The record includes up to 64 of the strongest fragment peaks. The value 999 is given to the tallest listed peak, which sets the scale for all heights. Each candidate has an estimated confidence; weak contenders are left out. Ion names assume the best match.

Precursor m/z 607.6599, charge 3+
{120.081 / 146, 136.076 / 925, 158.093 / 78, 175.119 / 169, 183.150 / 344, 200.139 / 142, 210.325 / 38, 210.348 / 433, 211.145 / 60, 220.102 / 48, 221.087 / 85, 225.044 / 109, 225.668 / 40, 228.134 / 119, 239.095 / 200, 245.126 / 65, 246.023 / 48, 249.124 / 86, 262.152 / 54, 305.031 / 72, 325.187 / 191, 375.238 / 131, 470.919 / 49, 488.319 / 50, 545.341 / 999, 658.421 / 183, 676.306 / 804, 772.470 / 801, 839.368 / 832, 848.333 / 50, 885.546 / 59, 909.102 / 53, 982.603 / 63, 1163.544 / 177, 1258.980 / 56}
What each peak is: 120.081 imm. F | 136.076 imm. Y | 158.093 y1-NH3 | 175.119 y1 | 183.150 internal PI-CO | 200.139 internal IN-CO | 211.145 internal PI | 228.134 internal IN | 245.126 y2-NH3 | 262.152 y2 | 325.187 internal PIN | 375.238 y3 | 488.319 y4 | 545.341 y5 | 658.421 y6 | 676.306 b5 | 772.470 y7 | 839.368 b6 | 885.546 y8 | 982.603 y9 | 1163.544 b9
Likeliest peptide: ERFQDYPINIGLLSR (0.99)
PTMs: none
Chemical formula: C82H129N23O24
Intensity explained: 82%
Backbone bonds with an ion: 10 of 14
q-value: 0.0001
Protein: Transcription-repair-coupling factor (mfd, P37474)
Location: 694-708
Protein's organism: Bacillus subtilis
Neutral mass: 1819.958 Da
Order not shown by the fragments: E1-D5

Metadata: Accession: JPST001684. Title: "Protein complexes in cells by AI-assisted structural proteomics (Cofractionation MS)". The analysed material came from Bacillus subtilis subsp. subtilis str. 168. Experimental condition: strain: 168. Digested with trypsin. The instrument used was Q Exactive.